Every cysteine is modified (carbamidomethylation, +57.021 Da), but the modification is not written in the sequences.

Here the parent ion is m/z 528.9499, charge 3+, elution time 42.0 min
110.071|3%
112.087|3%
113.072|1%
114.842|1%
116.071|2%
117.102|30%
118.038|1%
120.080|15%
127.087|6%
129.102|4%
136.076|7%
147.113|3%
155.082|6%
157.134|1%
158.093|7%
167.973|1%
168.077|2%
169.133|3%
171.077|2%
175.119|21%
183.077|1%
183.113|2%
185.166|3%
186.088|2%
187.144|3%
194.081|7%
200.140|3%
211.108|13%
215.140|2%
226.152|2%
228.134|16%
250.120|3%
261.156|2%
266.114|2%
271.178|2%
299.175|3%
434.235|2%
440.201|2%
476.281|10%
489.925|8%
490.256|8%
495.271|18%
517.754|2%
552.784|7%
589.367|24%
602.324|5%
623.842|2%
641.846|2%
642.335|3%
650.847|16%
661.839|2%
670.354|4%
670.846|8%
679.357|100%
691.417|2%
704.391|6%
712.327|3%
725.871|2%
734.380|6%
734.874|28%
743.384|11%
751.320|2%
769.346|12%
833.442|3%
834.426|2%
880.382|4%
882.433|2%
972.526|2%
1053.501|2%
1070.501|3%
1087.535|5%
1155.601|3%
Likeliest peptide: VQGPVDREDLSTLR, 0.99
Formula: C66H113N21O24 | Calculated monoisotopic mass: 1583.8267 Da | Bonds covered: 11 of 13 | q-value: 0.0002 | Protein match: Protocadherin-1 (PCDH1, Q08174) | Protein positions: 341-354 | Protein's organism: Homo sapiens | Measured neutral mass: 1583.828 Da | Peptide ends: one end was not made by the enzyme | Residues the ladder does not order: S11-L13
Labelled peaks: y12++ = 679.357, y13-NH3++ = 734.874, y5+ = 589.367, y1+ = 175.119, y8++ = 495.271, y11++ = 650.847, b2+ = 228.134, b2-NH3+ = 211.108, y13++ = 743.384, y4+ = 476.281, y12-NH3++ = 670.846, y9++ = 552.784, y1-NH3+ = 158.093, int. GP = 155.082, int. GP-CO = 127.087, y6+ = 704.391, y9-NH3+ = 1087.535, y10++ = 602.324, y12-H2O++ = 670.354, R-NH3 immonium = 112.087, int. TL-CO = 187.144, a2+ = 200.140, y7+ = 833.442, y11-NH3++ = 642.335, int. PVDRED = 712.327, int. TL = 215.140, y11-H2O++ = 641.846, y2-NH3+ = 271.178, int. QG = 186.088, y11+++ = 434.235

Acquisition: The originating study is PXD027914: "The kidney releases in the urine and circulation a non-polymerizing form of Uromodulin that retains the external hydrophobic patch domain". Derived from Homo sapiens. The proteins were cleaved with trypsin. The method of fragmentation was HCD.